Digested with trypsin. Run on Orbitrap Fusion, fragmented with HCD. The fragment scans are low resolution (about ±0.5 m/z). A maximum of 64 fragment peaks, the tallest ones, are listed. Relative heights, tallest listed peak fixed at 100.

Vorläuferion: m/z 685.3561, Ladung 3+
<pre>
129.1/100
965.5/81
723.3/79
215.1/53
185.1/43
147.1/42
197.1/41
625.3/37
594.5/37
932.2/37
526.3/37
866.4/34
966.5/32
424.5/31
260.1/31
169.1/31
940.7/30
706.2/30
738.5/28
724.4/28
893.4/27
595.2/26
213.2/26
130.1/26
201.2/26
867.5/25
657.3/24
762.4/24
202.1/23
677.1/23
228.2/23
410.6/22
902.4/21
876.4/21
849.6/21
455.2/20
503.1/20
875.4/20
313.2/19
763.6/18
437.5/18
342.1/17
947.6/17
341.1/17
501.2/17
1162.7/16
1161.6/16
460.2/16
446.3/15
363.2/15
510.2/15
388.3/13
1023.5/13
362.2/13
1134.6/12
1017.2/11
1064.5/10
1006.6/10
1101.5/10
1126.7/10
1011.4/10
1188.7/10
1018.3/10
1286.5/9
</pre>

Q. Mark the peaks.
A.
  147.1 y1 +K
  363.2 y3 +SE
  526.3 y4 +Y
  738.5 y6 +IV
  866.4 y7 +Q
  965.5 y8 +V
  1064.5 y9 +V
  1161.6 y10 +P
  510.2 b5
  893.4 b9
  1188.7 b12 +PVV
  129.1 y1-18
  947.6 y8-18
  762.4 b8-17
  875.4 b9-18
  876.4 b9-17
  313.2 y5^2 or b6^2
  625.3 y5 or b6
  966.5 y8 13C

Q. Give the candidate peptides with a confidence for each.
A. AVPQNDGPNPVVQIVYSEK
Certainty: 0.99